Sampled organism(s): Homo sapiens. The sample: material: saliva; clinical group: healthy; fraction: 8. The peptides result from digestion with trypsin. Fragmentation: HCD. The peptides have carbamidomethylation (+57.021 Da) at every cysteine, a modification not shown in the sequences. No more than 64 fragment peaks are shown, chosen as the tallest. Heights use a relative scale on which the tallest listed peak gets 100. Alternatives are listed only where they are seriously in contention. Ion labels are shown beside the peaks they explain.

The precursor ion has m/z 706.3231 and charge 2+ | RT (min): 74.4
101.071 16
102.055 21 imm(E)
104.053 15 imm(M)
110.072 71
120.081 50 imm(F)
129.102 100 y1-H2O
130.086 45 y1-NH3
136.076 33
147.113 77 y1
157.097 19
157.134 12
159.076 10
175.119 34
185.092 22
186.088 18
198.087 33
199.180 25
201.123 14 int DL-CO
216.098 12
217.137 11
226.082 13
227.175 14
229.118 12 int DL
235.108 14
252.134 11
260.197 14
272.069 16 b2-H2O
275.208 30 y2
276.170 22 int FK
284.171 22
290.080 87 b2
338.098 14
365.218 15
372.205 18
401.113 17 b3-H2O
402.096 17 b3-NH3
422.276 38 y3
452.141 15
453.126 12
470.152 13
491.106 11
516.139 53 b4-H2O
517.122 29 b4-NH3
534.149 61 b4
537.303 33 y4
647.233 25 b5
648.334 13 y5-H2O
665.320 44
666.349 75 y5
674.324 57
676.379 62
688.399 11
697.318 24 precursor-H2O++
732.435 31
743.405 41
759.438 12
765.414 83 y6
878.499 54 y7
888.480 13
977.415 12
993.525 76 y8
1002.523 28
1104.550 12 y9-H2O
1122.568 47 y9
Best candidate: (carb)-N(deam)MEDLVEDFKK (prob. 0.99)
Modifications: carbamylation on the N-terminus and deamidation on N1
Mass error: -1.5 ppm
Share of listed intensity explained: 58%
Source protein: Keratin, type II cytoskeletal 3 (KRT3, P12035)
Species: Homo sapiens
Precursor neutral mass: 1410.632 Da
Residues the ladder does not order: N1-M2